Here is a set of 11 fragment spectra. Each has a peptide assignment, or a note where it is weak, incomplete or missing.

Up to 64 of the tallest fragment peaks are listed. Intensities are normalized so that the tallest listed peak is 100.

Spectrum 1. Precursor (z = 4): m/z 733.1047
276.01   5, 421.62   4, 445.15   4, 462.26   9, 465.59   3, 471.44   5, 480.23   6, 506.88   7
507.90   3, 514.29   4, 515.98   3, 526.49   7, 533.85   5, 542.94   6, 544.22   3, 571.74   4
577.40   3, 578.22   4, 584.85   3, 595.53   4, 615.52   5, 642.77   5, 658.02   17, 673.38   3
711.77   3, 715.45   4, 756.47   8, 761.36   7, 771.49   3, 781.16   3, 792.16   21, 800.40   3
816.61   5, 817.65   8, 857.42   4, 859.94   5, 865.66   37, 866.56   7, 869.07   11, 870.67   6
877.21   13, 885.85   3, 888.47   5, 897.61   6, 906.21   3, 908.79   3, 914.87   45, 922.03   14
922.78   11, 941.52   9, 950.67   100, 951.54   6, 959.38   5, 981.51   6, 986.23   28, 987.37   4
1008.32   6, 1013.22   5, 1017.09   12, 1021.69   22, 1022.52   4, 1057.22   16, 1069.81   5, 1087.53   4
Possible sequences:
#1 STLTDSLVAAAGIM(ox)AVEQAGDARLT(ph)DTR	tentative
#2 STLTDSLVAAAGIM(ox)AVEQAGDARLTDT(ph)R	tentative
Observed mass: 2928.390 Da
Peak identities (first sequence): 950.67 y17++ | 914.87 y26+++ or b19-H2O++ | 865.66 y15++ | 986.23 y18++ | 1021.69 y19++ | 792.16 y14++ | 658.02 y12-H3PO4++ or y18+++ | 1057.22 y20++ | 922.03 y16++ | 877.21 y25+++ | 941.52 b10-H2O or y17-H2O++ | 959.38 b10 | 888.47 b9 | 1087.53 b12

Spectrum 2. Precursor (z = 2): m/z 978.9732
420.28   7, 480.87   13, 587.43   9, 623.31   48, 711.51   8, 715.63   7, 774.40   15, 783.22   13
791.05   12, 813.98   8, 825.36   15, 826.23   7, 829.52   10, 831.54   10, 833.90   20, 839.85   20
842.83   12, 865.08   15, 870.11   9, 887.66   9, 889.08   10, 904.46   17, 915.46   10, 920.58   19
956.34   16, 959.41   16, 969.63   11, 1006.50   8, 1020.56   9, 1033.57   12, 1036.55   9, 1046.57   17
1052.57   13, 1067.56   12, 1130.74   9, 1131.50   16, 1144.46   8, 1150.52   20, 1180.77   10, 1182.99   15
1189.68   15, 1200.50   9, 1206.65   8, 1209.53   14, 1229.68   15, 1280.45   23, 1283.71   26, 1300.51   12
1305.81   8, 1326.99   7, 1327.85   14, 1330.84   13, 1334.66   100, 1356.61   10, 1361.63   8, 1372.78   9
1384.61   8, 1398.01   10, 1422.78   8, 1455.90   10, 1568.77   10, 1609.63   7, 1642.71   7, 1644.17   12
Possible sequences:
#1 INPQGIPSPAAAPAAAAT(ph)AST	tentative
#2 INPQGIPSPAAAPAAAATAS(ph)T	tentative
Observed mass: 1955.932 Da
Peak identities (first sequence): 1334.66 y15 | 623.31 b6 | 1150.52 y13 | 904.46 b9 | 1046.57 b11 | 1052.57 y13-H3PO4 | 1356.61 b15

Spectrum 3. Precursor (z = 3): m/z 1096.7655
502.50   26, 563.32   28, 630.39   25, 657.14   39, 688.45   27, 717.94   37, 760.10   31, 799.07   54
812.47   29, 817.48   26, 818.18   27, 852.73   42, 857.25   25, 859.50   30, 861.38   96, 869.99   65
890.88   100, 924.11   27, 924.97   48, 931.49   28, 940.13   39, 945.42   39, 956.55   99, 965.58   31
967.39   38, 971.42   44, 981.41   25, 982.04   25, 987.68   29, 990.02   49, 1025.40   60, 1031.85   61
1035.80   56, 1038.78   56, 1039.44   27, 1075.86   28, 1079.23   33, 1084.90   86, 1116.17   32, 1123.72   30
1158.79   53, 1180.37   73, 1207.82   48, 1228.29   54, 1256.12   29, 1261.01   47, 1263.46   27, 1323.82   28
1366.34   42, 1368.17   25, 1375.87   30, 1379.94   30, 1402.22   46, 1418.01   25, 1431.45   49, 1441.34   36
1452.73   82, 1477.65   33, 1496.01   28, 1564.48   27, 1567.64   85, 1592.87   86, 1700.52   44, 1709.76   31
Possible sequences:
#1 QPSM(ox)GY(ph)GGGGGSAATGFAADPGNAAAGGGGGFEDEF	speculative
#2 QPS(ph)M(ox)GYGGGGGSAATGFAADPGNAAAGGGGGFEDEF	speculative
#3 QPSM(ox)GYGGGGGS(ph)AATGFAADPGNAAAGGGGGFEDEF	speculative
Observed mass: 3287.275 Da
Peak identities (first sequence): 861.38 b19++ | 1567.64 y17 | 1452.73 y16 | 971.42 y10 | 967.39 b21++ | 760.10 b6 | 1709.76 y19 | 1375.87 b32++ | 931.49 b9 | 688.45 b15++ | 857.25 y8 or b8-NH3

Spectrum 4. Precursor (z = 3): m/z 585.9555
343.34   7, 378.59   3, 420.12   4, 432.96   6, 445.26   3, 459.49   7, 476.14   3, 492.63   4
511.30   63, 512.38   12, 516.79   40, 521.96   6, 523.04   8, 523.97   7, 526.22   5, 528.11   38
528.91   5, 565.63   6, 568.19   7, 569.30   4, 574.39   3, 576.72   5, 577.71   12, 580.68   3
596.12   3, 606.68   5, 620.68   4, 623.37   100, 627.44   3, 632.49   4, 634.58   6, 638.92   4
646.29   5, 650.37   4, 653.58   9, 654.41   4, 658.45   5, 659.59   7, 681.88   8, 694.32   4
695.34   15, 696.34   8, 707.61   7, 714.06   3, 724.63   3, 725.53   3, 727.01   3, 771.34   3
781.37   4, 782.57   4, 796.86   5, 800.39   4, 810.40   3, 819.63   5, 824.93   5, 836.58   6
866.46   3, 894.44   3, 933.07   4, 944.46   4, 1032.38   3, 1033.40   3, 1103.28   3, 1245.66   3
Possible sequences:
#1 NVS(ph)GGGAAPAAVAAAPAPAR	good
Mods: phosphorylation on S3
Mass error: -1.0 ppm
Observed mass: 1754.845 Da
Residues the ladder does not order: N1-A8, P9-V12, P16-A17, P18-R20
Peak identities: 623.37 b7 or b15++ | 511.30 y5 | 516.79 b12++ | 512.38 y5 13C | 653.58 y7 | 523.04 y12-H2O++ | 343.34 y3 | 658.45 b17-H3PO4++ | 694.32 b8 | 654.41 y7 13C | 724.63 y8 | 1245.66 b15

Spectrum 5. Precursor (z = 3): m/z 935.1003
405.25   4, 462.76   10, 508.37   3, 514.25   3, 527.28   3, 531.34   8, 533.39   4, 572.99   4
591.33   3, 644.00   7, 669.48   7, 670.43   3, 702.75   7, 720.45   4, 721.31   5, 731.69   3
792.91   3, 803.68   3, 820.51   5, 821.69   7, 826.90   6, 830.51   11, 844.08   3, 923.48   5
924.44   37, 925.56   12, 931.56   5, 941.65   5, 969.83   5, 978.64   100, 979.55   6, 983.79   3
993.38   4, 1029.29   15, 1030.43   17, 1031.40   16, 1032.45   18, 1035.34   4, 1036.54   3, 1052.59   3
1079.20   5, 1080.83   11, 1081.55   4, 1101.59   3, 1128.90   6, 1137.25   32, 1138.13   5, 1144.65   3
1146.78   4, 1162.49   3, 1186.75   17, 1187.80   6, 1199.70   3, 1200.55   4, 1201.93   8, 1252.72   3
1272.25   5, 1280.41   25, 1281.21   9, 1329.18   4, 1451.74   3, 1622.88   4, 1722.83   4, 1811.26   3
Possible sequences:
#1 QGFVVLGFPC(cam)NQFGAQEPGS(ph)NQTIK	fair
#2 QGFVVLGFPC(cam)NQFGAQEPGSNQT(ph)IK	speculative
Observed mass: 2802.279 Da
Peak identities (first sequence): 978.64 y17++ | 924.44 y8 | 1137.25 y20++ | 1280.41 b24-H3PO4++ | 1186.75 y21++ | 925.56 y8 13C | 1080.83 y19++ | 830.51 b8-H2O | 462.76 y8++ | 531.34 b5 | 1035.34 y9-H2O | 792.91 y14++ | 591.33 y10++ | 527.28 y9++

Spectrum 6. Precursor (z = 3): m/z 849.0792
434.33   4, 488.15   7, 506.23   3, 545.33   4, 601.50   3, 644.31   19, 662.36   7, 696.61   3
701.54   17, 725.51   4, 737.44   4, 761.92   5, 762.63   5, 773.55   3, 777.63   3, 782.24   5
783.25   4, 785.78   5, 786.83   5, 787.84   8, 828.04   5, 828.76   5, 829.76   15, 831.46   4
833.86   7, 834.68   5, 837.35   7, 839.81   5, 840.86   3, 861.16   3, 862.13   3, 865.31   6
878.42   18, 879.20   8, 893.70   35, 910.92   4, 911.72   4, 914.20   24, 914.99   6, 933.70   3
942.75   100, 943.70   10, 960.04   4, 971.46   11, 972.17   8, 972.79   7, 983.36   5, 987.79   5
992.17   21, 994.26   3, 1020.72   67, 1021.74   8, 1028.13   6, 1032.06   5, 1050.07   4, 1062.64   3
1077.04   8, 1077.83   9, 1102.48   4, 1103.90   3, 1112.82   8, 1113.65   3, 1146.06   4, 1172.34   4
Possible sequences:
#1 YGTALGVGAAPNAVM(ox)AGFRPS(ph)GSGLK	tentative
#2 YGTALGVGAAPNAVM(ox)AGFRPSGS(ph)GLK	tentative
Observed mass: 2544.216 Da
Peak identities (first sequence): 942.75 y19++ | 1020.72 y21++ | 893.70 y19-H3PO4++ | 914.20 y18++ | 992.17 y20++ | 644.31 b7-H2O | 878.42 y17++ | 701.54 b8-H2O or y13++ | 829.76 y17-H3PO4++ | 971.46 y21-H3PO4++ | 1077.04 y22++ | 662.36 b7 | 737.44 y14++ | 994.26 b21-H3PO4++ | 506.23 b5

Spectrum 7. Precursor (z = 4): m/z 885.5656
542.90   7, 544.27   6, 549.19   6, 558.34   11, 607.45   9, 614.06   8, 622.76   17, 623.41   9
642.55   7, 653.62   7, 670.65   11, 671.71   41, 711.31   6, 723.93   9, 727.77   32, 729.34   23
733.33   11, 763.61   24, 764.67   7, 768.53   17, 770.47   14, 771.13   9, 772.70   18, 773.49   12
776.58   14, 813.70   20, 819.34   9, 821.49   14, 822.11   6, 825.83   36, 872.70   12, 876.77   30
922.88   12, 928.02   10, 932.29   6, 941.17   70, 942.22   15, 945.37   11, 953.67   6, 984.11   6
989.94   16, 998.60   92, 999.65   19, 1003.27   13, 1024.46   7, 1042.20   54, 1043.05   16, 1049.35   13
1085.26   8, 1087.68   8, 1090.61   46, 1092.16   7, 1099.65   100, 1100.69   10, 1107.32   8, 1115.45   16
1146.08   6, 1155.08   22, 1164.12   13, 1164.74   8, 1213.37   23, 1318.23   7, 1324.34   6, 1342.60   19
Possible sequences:
#1 AAAKDDS(ph)DDDEEDSDDDDDDEDM(ox)EEAKPAAAK	good
Mods: phosphorylation on S7 and oxidation on M23
Mass error: -1.1 ppm
Observed mass: 3538.233 Da
Residues the ladder does not order: A1-D10, D19-K32
Peak identities: 1099.65 y20++ | 998.60 y18++ | 941.17 y17++ | 1042.20 y19++ | 1090.61 y20-H2O++ | 671.71 b12++ | 825.83 y15++ | 1213.37 b11 | 729.34 b13++ | 1155.08 y21-H2O++ | 1342.60 b12 | 772.70 b14++ | 622.76 b12-H3PO4++ | 768.53 y14++ or y8-NH3 | 1115.45 b11-H3PO4 | 776.58 y21+++ | 1164.12 y21++ | 1003.27 b18++ | 558.34 b11-H3PO4++ | 945.37 b17++ | 723.93 b14-H3PO4++ | 607.45 b11++ | 542.90 b10++ | 1324.34 b12-H2O | 953.67 b18-H3PO4++ | 544.27 a6

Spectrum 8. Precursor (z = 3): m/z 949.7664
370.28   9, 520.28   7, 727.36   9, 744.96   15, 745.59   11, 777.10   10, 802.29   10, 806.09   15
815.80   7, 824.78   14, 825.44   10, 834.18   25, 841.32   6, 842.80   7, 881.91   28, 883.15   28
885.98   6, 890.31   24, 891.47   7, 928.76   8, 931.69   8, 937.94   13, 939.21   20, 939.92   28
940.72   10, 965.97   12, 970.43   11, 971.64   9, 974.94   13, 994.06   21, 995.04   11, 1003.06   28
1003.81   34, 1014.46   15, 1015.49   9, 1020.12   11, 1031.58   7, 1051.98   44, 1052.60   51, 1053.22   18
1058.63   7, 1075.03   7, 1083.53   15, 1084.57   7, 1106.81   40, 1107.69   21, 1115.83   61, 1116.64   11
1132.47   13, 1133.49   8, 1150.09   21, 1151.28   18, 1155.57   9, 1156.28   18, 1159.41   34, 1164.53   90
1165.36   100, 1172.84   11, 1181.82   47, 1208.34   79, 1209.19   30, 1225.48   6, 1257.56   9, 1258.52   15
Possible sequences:
#1 FGEVSPQPGALPHVGM(ox)AAAGGGGSNVS(ph)SGR	tentative
#2 FGEVSPQPGALPHVGM(ox)AAAGGGGSNVSS(ph)GR	tentative
#3 FGEVSPQPGALPHVGM(ox)AAAGGGGS(ph)NVSSGR	speculative
Observed mass: 2846.277 Da
Peak identities (first sequence): 1164.53 y25++ | 1208.34 y26++ | 1115.83 y24++ or y25-H3PO4++ | 1181.82 b26++ | 1051.98 y23++ | 1003.81 y22++ | 1159.41 y26-H3PO4++ | 939.92 y20++ | 881.91 b18++ or y28+++ | 1003.06 b22++ or y23-H3PO4++ | 834.18 y19-H3PO4++ or y18++ | 994.06 b22-H2O++ | 1083.53 b11 | 1014.46 y11 | 974.94 y21++ or b21++ | 1132.47 b25++ | 970.43 b10 | 1015.49 y11 13C | 727.36 b7-H2O | 1257.56 y27++ | 1084.57 b11 13C | 520.28 b5 | 1058.63 y13-H3PO4 | 1075.03 b24++ | 1031.58 b23++

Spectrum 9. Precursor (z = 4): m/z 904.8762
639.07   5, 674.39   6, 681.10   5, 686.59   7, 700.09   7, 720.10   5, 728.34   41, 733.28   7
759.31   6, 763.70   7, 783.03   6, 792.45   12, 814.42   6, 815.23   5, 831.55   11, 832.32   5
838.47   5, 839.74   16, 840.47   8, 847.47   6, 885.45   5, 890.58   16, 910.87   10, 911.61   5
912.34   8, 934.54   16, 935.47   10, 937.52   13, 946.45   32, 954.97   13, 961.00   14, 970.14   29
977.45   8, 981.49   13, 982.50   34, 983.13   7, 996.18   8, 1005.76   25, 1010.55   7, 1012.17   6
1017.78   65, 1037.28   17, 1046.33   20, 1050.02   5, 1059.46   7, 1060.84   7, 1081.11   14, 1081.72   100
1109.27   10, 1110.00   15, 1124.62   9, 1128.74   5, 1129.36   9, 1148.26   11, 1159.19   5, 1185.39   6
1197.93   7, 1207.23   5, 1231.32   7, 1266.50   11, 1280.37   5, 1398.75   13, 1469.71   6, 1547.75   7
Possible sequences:
#1 QTS(ph)PAPGSADAAAAAFLAAAAAAGAGPQDEDDM(ox)DM(ox)DR	tentative
#2 QTSPAPGS(ph)ADAAAAAFLAAAAAAGAGPQDEDDM(ox)DM(ox)DR	speculative
#3 QT(ph)SPAPGSADAAAAAFLAAAAAAGAGPQDEDDM(ox)DM(ox)DR	speculative
Observed mass: 3615.476 Da
Peak identities (first sequence): 1081.72 b25++ | 1017.78 b23++ | 728.34 y12++ | 946.45 b21++ | 970.14 y19++ | 1005.76 y20++ | 1046.33 b11-NH3 or b24++ | 934.54 y18++ | 839.74 b18++ | 1110.00 b26++ or b27-H3PO4++ | 961.00 y19-H2O++ | 937.52 b21-H2O++ | 792.45 y14++ | 910.87 b20++ | 912.34 y7-NH3 | 1231.32 b29-H3PO4++ | 814.42 y6

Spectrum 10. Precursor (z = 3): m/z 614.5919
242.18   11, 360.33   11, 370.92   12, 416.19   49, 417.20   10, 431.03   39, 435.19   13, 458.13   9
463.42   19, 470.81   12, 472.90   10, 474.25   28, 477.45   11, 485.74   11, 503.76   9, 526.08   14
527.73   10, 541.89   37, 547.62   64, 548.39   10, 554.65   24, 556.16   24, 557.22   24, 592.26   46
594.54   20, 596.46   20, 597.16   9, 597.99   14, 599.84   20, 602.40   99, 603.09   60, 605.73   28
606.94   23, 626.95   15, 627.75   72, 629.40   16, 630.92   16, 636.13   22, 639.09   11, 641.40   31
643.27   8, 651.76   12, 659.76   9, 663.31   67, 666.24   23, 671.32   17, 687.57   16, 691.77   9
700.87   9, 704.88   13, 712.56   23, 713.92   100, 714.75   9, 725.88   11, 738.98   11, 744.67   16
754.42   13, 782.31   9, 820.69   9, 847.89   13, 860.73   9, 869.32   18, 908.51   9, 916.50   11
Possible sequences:
#1 GM(ox)S(ph)EAPEAATAAAATPDGK	good
Mods: oxidation on M2 and phosphorylation on S3
Mass error: -0.6 ppm
Observed mass: 1840.754 Da
Residues the ladder does not order: G1-E4, P6-A8, T10-A12, P16-K19
Peak identities: 713.92 b15++ | 627.75 b13++ | 663.31 b14++ | 547.62 b11-H2O++ | 416.19 y4 | 592.26 b12++ | 474.25 b5-H3PO4 | 636.13 y14++ | 869.32 b8 | 671.32 y15++ | 470.81 b9++ | 417.20 y4 13C

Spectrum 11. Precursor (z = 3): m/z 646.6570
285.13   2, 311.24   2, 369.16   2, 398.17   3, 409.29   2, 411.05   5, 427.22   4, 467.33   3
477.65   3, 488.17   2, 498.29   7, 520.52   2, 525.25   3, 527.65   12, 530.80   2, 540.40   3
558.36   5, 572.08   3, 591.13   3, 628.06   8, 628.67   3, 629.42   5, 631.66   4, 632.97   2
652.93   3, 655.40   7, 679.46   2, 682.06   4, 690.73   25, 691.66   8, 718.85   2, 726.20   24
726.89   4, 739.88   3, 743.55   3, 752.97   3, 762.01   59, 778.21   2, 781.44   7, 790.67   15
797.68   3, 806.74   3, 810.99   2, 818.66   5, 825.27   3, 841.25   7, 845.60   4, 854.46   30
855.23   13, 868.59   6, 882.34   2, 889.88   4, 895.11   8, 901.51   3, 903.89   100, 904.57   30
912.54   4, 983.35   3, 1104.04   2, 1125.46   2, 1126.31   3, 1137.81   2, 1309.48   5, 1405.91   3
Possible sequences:
#1 TVSDS(ph)ATVAAAAALAAAGGAVL	speculative
#2 TVSDSAT(ph)VAAAAALAAAGGAVL	speculative
#3 TVS(ph)DSATVAAAAALAAAGGAVL	speculative
#4 T(ph)VSDSATVAAAAALAAAGGAVL	speculative
Observed mass: 1936.949 Da
Peak identities (first sequence): 903.89 b21++ | 762.01 b17++ | 854.46 b20++ | 690.73 b15++ | 726.20 b16++ | 790.67 b18++ | 527.65 b11++ | 841.25 b8 | 655.40 b14++ | 629.42 y8 | 558.36 y7 | 912.54 b9 | 983.35 b10 | 1125.46 b12

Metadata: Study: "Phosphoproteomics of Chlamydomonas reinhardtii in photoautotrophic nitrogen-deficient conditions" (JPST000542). The peptides result from digestion with trypsin. Data acquired on LTQ Orbitrap. Fragments were measured at unit resolution, so match them within 0.5 m/z.